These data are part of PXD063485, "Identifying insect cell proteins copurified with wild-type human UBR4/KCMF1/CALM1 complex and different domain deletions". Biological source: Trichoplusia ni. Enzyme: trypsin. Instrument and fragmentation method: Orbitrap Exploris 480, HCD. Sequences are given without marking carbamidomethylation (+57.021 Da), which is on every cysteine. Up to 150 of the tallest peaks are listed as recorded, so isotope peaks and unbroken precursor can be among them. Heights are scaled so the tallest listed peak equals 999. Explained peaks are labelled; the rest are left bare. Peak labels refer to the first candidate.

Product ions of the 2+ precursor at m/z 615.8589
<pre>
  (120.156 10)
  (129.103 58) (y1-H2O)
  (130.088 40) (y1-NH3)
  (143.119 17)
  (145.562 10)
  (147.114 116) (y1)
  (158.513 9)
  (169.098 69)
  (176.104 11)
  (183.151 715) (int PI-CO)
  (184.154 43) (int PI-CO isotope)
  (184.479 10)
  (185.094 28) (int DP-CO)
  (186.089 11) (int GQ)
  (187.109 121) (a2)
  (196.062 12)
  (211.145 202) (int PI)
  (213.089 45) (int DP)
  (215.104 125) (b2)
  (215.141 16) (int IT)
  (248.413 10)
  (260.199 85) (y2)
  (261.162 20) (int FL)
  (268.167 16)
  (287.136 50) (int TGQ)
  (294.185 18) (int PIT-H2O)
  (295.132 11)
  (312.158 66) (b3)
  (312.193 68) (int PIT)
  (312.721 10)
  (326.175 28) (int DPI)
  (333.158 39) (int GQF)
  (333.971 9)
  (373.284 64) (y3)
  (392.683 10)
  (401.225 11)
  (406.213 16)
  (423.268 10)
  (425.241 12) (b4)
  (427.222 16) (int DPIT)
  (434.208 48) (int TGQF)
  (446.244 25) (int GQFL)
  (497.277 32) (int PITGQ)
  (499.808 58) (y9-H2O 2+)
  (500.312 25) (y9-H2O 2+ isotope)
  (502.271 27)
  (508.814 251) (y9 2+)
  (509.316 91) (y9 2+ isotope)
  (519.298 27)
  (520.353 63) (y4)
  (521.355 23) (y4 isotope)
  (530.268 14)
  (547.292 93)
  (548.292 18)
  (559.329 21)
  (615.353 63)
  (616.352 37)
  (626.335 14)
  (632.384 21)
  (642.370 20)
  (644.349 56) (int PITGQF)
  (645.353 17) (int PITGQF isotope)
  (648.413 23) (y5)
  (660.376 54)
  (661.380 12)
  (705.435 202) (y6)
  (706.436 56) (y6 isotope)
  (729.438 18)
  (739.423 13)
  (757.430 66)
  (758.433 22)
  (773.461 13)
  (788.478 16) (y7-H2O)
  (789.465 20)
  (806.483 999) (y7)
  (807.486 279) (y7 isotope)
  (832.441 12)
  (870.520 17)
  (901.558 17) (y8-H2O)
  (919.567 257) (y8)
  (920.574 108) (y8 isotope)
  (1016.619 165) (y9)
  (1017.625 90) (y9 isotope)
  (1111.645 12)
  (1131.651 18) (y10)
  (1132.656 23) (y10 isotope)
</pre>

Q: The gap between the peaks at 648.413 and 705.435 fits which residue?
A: For a gap of 57.022, the match is glycine (G), with residue mass 57.021.

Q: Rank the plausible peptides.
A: VDPITGQFLLK (prob. 0.99)

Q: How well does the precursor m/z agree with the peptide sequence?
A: The calculated value is m/z 615.8583, and the resulting error is +1.0 ppm.

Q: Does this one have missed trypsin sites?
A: None present.

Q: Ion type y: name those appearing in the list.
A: y1, y2, y3, y4, y5, y6, y7, y8, y9 and y10.

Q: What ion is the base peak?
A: At m/z 806.483 the ion is y7, which denotes the last 7 residues (TGQFLLK), charge 1+.